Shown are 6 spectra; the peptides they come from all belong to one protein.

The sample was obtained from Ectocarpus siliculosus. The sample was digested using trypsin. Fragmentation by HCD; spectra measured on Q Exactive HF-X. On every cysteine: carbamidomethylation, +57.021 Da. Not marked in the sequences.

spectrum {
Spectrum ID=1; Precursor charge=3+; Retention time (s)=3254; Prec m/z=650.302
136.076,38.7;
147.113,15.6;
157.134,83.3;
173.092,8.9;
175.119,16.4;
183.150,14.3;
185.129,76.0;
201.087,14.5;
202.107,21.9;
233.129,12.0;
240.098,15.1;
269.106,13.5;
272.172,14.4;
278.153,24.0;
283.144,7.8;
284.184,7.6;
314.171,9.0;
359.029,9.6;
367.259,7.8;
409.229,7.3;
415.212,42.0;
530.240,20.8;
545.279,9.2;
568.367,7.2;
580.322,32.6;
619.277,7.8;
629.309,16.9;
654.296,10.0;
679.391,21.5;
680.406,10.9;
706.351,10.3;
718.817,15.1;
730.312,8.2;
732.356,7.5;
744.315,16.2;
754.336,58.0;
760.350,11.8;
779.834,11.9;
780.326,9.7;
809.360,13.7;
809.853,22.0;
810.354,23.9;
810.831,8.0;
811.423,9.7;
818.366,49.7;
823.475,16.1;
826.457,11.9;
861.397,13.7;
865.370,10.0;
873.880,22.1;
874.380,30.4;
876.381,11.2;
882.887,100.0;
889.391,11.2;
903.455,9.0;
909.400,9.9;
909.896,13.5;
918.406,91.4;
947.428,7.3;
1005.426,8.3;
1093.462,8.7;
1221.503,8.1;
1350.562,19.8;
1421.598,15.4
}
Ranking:
1) LAEQAERFDEMVDHMK (high, 99%)
Fragment ions: 147.113 -> y1, 157.134 -> a2, 173.092 -> internal AE-CO, 185.129 -> b2, 201.087 -> internal AE, 269.106 -> internal HM, 278.153 -> y2, 314.171 -> b3, 415.212 -> y3, 530.240 -> y4, 629.309 -> y5, 654.296 -> y10++, 718.817 -> y11++, 754.336 -> y12++, 760.350 -> y6, 809.360 -> y13-H2O++, 809.853 -> y13-NH3++, 810.354 -> y13-NH3++ isotope, 818.366 -> y13++, 873.880 -> y14-H2O++, 874.380 -> y14-NH3++, 882.887 -> y14++, 889.391 -> y7, 909.400 -> y15-H2O++, 909.896 -> y15-NH3++, 918.406 -> y15++

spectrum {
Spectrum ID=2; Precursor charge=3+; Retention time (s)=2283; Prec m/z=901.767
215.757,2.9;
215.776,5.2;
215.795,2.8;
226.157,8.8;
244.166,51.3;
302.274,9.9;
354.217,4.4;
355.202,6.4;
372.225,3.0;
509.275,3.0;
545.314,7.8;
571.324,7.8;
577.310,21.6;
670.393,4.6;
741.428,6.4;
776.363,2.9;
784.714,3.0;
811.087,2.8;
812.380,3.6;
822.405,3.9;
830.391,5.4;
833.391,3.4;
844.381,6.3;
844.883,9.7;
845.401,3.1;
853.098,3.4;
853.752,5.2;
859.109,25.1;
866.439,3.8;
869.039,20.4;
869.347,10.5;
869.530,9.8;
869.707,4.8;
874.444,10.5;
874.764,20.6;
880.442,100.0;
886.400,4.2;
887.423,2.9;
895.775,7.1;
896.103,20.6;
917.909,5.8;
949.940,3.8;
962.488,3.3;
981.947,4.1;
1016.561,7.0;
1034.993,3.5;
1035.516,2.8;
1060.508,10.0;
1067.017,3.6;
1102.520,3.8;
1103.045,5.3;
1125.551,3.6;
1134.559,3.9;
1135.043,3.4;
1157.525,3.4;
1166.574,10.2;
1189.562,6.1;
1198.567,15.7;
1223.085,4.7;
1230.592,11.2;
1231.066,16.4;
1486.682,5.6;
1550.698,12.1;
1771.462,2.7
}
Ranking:
1) LAEQAERFDEM(+15.99)VDHM(+15.99)KAVAQQPK (high, 99%)
Fragment ions: 226.157 -> y2-H2O, 244.166 -> y2, 354.217 -> y3-H2O, 355.202 -> y3-NH3, 372.225 -> y3, 545.314 -> y10-CH4SO++, 571.324 -> y5, 577.310 -> y10++, 670.393 -> y6, 741.428 -> y7, 822.405 -> y14++, 844.381 -> b14++, 844.883 -> b14++ isotope, 869.530 -> y8, 880.442 -> prec-CH4SO+++, 895.775 -> prec-H2O+++, 896.103 -> prec-NH3+++, 917.909 -> b15++, 981.947 -> b16++, 1016.561 -> y9, 1060.508 -> b9, 1067.017 -> b18++, 1102.520 -> b19++, 1157.525 -> b20-H2O++, 1189.562 -> b10, 1230.592 -> b21++, 1550.698 -> b13

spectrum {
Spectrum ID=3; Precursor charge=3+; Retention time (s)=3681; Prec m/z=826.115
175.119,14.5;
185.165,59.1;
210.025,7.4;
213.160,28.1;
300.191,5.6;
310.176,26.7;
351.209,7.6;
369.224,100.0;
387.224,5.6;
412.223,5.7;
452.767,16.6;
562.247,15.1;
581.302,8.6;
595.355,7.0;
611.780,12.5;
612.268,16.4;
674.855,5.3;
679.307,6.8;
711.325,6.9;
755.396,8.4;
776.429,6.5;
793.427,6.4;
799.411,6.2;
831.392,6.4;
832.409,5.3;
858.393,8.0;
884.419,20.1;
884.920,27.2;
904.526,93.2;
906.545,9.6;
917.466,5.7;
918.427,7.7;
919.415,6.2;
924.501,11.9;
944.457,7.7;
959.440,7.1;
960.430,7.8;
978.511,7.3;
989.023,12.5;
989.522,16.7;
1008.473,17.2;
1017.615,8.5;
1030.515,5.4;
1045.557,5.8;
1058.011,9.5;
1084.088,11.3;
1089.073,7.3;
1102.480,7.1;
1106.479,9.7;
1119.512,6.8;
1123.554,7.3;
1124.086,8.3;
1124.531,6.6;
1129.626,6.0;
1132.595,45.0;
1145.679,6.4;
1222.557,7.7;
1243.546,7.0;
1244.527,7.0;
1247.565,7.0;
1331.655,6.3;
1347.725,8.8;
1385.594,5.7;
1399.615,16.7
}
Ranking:
1) VISSIEGKDTVSDQLPLIRDYK (high, 99%)
Fragment ions: 185.165 -> a2, 213.160 -> b2, 300.191 -> b3, 310.176 -> y2, 387.224 -> b4, 452.767 -> y7++, 581.302 -> y4, 595.355 -> internal PLIRD, 755.396 -> y20+++, 904.526 -> y7, 924.501 -> y16++, 989.023 -> y17++, 989.522 -> y17++ isotope, 1017.615 -> y8, 1045.557 -> y18++, 1084.088 -> b20++, 1089.073 -> y19++, 1124.086 -> y20-NH3++, 1129.626 -> b11, 1132.595 -> y20++, 1145.679 -> y9, 1331.655 -> b13, 1347.725 -> y11

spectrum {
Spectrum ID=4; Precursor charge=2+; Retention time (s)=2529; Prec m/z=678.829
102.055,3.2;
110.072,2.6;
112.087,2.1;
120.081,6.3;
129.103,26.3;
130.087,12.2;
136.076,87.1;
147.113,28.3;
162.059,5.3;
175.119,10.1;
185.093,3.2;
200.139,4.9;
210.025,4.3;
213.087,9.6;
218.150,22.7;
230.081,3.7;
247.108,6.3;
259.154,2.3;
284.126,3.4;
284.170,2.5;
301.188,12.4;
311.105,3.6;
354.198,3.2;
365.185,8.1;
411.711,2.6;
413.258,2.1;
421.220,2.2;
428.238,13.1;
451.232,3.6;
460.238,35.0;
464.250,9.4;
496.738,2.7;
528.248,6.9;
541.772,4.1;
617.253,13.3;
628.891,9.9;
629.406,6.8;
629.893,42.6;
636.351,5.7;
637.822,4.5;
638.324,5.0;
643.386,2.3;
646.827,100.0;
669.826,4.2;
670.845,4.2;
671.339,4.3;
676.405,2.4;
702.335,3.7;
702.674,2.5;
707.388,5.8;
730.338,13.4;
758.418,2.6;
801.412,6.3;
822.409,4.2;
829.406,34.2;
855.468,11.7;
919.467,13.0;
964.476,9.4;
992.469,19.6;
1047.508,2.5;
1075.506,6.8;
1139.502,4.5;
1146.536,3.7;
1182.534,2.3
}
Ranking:
1) (+42.01)-TSRDDLVYM(+15.99)AK (high, 99%)
Fragment ions: 112.087 -> Imm-R-NH3, 129.103 -> y1-H2O, 130.087 -> y1-NH3, 136.076 -> Imm-Y, 147.113 -> y1, 200.139 -> y2-H2O, 213.087 -> b2-H2O, 218.150 -> y2, 301.188 -> y3-CH4SO, 365.185 -> y3, 464.250 -> y4-CH4SO, 496.738 -> b8++, 528.248 -> y4, 617.253 -> b5, 646.827 -> prec-CH4SO++, 669.826 -> prec-H2O++, 676.405 -> y6-CH4SO, 730.338 -> b6, 801.412 -> a7, 829.406 -> b7, 964.476 -> a8, 992.469 -> b8, 1075.506 -> b9-CH4SO, 1139.502 -> b9, 1146.536 -> b10-CH4SO

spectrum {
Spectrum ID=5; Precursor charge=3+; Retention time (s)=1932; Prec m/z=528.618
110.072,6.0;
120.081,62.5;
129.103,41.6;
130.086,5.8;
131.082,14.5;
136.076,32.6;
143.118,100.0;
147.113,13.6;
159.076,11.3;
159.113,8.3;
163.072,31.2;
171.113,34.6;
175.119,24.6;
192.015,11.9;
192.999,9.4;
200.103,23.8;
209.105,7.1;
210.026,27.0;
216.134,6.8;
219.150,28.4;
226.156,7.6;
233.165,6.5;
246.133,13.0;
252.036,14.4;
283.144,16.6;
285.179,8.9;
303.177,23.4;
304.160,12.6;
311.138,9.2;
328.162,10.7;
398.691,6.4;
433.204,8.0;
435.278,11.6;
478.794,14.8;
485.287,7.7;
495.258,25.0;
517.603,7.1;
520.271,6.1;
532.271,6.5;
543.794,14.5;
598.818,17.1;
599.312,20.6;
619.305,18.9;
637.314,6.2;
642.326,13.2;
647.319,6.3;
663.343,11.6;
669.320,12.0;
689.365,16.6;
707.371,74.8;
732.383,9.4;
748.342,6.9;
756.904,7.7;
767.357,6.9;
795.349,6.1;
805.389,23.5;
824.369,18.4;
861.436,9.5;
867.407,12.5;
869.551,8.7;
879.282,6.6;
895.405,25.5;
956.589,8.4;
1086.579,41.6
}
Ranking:
1) AVAQQPKELSVEER (high, 99%)
Fragment ions: 143.118 -> a2, 171.113 -> b2, 175.119 -> y1, 304.160 -> y2, 328.162 -> internal AQQ, 433.204 -> y3, 532.271 -> y4, 543.794 -> y9++, 598.818 -> y10-H2O++, 599.312 -> y10-NH3++, 619.305 -> y5, 663.343 -> y11-NH3++, 707.371 -> y12++, 732.383 -> y6, 756.904 -> y13++, 861.436 -> y7, 1086.579 -> y9

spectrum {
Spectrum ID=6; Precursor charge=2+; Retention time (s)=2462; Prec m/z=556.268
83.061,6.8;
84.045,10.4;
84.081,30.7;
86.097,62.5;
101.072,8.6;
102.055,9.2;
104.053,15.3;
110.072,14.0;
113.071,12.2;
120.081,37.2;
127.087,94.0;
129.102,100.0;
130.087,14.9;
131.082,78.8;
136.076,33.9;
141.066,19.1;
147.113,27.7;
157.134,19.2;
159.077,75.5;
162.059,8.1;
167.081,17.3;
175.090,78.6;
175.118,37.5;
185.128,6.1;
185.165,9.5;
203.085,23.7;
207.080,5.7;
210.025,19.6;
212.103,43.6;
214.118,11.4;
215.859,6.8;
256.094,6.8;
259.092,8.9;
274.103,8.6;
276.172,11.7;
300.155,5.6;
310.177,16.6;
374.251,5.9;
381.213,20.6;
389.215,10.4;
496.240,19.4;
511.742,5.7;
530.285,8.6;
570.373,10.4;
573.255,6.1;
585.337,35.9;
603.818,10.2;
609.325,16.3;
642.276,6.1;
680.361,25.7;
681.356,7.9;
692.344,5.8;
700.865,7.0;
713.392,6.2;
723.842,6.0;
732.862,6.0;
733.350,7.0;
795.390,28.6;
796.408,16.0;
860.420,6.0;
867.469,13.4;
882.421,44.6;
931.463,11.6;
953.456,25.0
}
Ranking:
1) ASASDALDAYK (high, 99%)
Fragment ions: 84.081 -> Imm-K-NH3, 86.097 -> Imm-L/I, 129.102 -> y1-H2O, 130.087 -> y1-NH3, 131.082 -> a2, 136.076 -> Imm-Y, 141.066 -> b2-H2O, 147.113 -> y1, 157.134 -> internal AL-CO, 159.077 -> b2, 185.128 -> internal AL, 212.103 -> b3-H2O, 256.094 -> internal ASD-H2O, 274.103 -> internal ASD, 300.155 -> internal DAL, 310.177 -> y2, 381.213 -> y3, 496.240 -> y4, 511.742 -> y10-H2O++, 609.325 -> y5, 680.361 -> y6, 795.390 -> y7, 882.421 -> y8, 953.456 -> y9

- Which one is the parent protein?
  14-3-3-like protein (1433:1, D7FN58).

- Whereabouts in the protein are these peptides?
  TSRDDLVYMAK (2-12), LAEQAERFDEMVDHMK (13-28), LAEQAERFDEMVDHMKAVAQQPK (13-35), AVAQQPKELSVEER (29-42), VISSIEGKDTVSDQLPLIRDYK (62-83), ASASDALDAYK (140-150).

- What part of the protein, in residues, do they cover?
  Coverage: 74 of 250 residues, 30%.